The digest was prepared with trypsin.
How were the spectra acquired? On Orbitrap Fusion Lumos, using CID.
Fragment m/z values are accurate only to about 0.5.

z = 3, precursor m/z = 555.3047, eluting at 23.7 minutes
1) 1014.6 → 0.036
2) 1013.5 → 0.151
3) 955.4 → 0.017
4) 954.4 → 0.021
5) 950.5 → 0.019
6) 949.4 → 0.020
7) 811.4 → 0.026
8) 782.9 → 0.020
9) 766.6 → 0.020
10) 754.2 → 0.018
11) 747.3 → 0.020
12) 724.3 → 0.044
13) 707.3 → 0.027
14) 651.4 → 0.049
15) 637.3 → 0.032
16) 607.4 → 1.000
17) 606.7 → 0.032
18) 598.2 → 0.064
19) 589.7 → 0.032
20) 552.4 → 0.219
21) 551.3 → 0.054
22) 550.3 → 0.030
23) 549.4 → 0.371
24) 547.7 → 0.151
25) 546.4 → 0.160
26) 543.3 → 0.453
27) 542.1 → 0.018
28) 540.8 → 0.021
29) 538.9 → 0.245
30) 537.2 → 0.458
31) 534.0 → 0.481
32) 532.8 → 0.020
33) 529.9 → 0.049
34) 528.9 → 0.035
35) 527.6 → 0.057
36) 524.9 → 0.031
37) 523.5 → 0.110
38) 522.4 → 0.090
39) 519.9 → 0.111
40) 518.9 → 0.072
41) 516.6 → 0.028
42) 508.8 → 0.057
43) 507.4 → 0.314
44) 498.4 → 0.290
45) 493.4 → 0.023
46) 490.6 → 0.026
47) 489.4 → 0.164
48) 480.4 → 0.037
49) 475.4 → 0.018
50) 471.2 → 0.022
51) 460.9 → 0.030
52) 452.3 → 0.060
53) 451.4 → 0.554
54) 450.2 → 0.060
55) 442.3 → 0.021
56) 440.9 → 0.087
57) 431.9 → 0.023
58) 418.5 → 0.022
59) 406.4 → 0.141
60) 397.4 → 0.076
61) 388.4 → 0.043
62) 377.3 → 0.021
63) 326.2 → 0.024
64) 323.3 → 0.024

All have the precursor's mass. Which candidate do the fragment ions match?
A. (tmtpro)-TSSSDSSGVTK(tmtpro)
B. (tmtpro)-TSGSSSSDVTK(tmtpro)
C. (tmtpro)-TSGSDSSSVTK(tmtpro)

The answer is B, (tmtpro)-TSGSSSSDVTK(tmtpro).

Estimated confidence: firm, 99%
Assignments: 451.4 y(1) | 552.4 y(2) | 651.4 y(3) | 493.4 b(2) | 637.3 b(4) | 724.3 b(5) | 811.4 b(6) | 1013.5 b(8) | 507.4 b(8)++ | 607.4 b(10)++ | 440.9 b(7)-H2O++ | 498.4 b(8)-H2O++ | 547.7 b(9)-H2O++ | 522.4 a(3) | 406.4 b(1) or b(6)++ | 549.4 precursor-H2O+++ | 452.3 y(1) isotope | 1014.6 b(8) isotope